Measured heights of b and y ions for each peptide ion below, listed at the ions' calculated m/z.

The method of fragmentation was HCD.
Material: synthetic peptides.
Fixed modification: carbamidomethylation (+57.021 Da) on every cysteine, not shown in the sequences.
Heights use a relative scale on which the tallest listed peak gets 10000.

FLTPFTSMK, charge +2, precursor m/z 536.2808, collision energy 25
147.113 : 400 <y1>
261.160 : 6001 <b2>
355.681 : 1000 <y6++>
362.207 : 2700 <b3>
365.185 : 200 <y3>
406.205 : 2800 <y7++>
466.233 : 300 <y4>
613.301 : 500 <y5>
710.354 : 8701 <y6>
794.408 : 100 <b7>
811.402 : 10000 <y7>
924.486 : 700 <y8>

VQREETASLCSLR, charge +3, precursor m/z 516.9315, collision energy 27
175.119 : 700 <y1>
228.134 : 600 <b2>
268.136 : 1000 <y4++>
288.203 : 300 <y2>
321.664 : 600 <b5++>
324.679 : 1000 <y5++>
368.195 : 1000 <y6++>
372.188 : 900 <b6++>
375.235 : 2100 <y3>
384.235 : 100 <b3>
403.713 : 200 <y7++>
407.706 : 700 <b7++>
451.222 : 600 <b8++>
507.764 : 1200 <b9++>
513.278 : 2400 <b4>
535.266 : 10000 <y4>
642.321 : 1200 <b5>
648.350 : 3301 <y5>
661.330 : 1801 <y11++>
687.838 : 3401 <b12++>
725.359 : 2000 <y12++>
735.382 : 6001 <y6>
743.368 : 1801 <b6>
806.419 : 1300 <y7>
814.405 : 2100 <b7>
901.437 : 2200 <b8>
907.467 : 200 <y8>
1014.521 : 900 <b9>

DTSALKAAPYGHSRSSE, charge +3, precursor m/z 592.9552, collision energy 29
148.060 : 2118 <y1>
217.082 : 4824 <b2>
235.092 : 471 <y2>
304.114 : 823 <b3>
344.187 : 235 <b7++>
351.662 : 6235 <y6++>
375.151 : 2825 <b4>
379.706 : 706 <b8++>
380.173 : 3882 <y7++>
428.232 : 1059 <b9++>
461.704 : 353 <y8++>
478.226 : 706 <y4>
488.235 : 1765 <b5>
510.231 : 9531 <y9++>
538.275 : 471 <b11++>
545.749 : 2825 <y10++>
565.258 : 6470 <y5>
581.268 : 7178 <y11++>
606.804 : 1059 <b12++>
616.330 : 353 <b6>
645.315 : 9414 <y12++>
650.320 : 353 <b13++>
687.367 : 1412 <b7>
701.857 : 5884 <y13++>
728.371 : 353 <b14++>
737.376 : 3882 <y14++>
758.404 : 5059 <b8>
759.338 : 5410 <y7>
771.887 : 823 <b15++>
780.892 : 10000 <y15++>
815.403 : 471 <b16++>
922.401 : 1765 <y8>
1018.520 : 353 <b10>
1019.454 : 3765 <y9>
1075.542 : 823 <b11>
1090.491 : 1059 <y10>
1161.528 : 1059 <y11>
1289.623 : 118 <y12>

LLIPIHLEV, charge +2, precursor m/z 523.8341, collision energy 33
118.086 : 300 <y1>
227.175 : 10000 <b2>
340.259 : 200 <b3>
354.208 : 900 <y6++>
360.213 : 100 <y3>
410.750 : 300 <y7++>
497.272 : 3799 <y4>
610.356 : 500 <y5>
687.455 : 200 <b6>
707.409 : 6899 <y6>
820.493 : 3101 <y7>
933.577 : 300 <y8>

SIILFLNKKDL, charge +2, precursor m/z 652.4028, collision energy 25
132.102 : 300 <y1>
201.123 : 6401 <b2>
247.129 : 1400 <y2>
314.207 : 8599 <b3>
375.224 : 1100 <y3>
427.292 : 3000 <b4>
439.261 : 500 <y7++>
495.803 : 3201 <y8++>
503.319 : 1000 <y4>
529.342 : 900 <b9++>
552.345 : 10000 <y9++>
574.360 : 1500 <b5>
586.856 : 7998 <b10++>
608.887 : 600 <y10++>
617.362 : 2800 <y5>
687.444 : 600 <b6>
730.446 : 4099 <y6>
801.487 : 200 <b7>
877.514 : 7998 <y7>
929.582 : 400 <b8>
990.598 : 6299 <y8>
1057.677 : 1200 <b9>
1103.682 : 2700 <y9>

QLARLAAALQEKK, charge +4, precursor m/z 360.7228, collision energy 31
147.113 : 7417 <y1>
242.150 : 3225 <b2>
266.658 : 645 <y4++>
275.208 : 10000 <y2>
313.187 : 968 <b3>
323.200 : 4517 <y5++>
327.208 : 323 <b6++>
358.719 : 5161 <y6++>
362.727 : 645 <b7++>
376.568 : 968 <y10+++>
394.237 : 4194 <y7++>
400.247 : 1936 <y11+++>
404.250 : 5806 <y3>
429.756 : 968 <y8++>
431.926 : 2581 <b12+++>
437.942 : 323 <y12+++>
532.309 : 10000 <y4>
645.393 : 8711 <y5>
647.385 : 323 <b12++>
716.430 : 4517 <y6>
724.446 : 645 <b7>
787.467 : 1613 <y7>
795.484 : 968 <b8>
858.504 : 323 <y8>